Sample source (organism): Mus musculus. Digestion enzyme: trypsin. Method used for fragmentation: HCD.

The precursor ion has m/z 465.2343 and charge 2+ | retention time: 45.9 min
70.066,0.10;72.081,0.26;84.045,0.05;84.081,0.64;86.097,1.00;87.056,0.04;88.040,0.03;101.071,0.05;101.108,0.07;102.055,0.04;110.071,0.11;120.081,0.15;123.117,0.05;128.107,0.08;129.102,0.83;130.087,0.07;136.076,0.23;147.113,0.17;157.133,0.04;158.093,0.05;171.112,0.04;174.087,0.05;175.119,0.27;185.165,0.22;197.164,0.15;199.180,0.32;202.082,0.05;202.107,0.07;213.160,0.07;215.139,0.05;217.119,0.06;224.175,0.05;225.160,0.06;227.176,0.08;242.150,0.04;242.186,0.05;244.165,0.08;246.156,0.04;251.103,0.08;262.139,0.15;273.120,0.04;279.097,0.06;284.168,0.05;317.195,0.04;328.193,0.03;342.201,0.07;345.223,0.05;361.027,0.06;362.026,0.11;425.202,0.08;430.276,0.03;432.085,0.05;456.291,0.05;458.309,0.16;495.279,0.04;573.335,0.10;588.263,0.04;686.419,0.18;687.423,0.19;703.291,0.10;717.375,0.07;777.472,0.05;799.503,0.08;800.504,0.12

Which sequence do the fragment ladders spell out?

The 2+ precursor ion, m/z 465.2343, has neutral mass 928.454 Da.

For the y series, read from the C-terminus and start from water plus a proton (19.018):
y1 147.113: +128.095 = K
y2 262.139: +115.026 = D
y3 425.202: +163.063 = Y
y4 588.263: +163.061 = Y
y5 703.291: +115.028 = D
Whole peptide (MH+) minus the last y ion: 226.17 = possibly L/I + L/I

b series | from N-terminus | start H+ (1.007):
b2 227.176: +226.169 = possibly L/I + L/I
b3 342.201: +115.025 = D

Result: {226.169}DYYDK, incomplete where a mass is shown.

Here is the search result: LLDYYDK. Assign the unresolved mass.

LL weighs 226.168, for the gap of 226.169.
Its calculated mass is 928.454 Da, and the precursor gives 928.454.

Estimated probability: 0.99
What each peak is:
mz,ion
86.097,imm. L/I
129.102,y1-H2O
84.081,imm. K-NH3
199.180,a2
136.076,imm. Y
147.113,y1
262.139,y2
703.291,y5
227.176,b2
425.202,y3
101.108,imm. K
342.201,b3
130.087,y1-NH3
588.263,y4
88.040,imm. D
Looks chimeric with: KLLDIVAR/2 at m/z 464.30, with y1 175.119, b2 242.186, y2 246.156, y3 345.223, y4 458.309, y5 573.335, y6 686.419, y7 799.503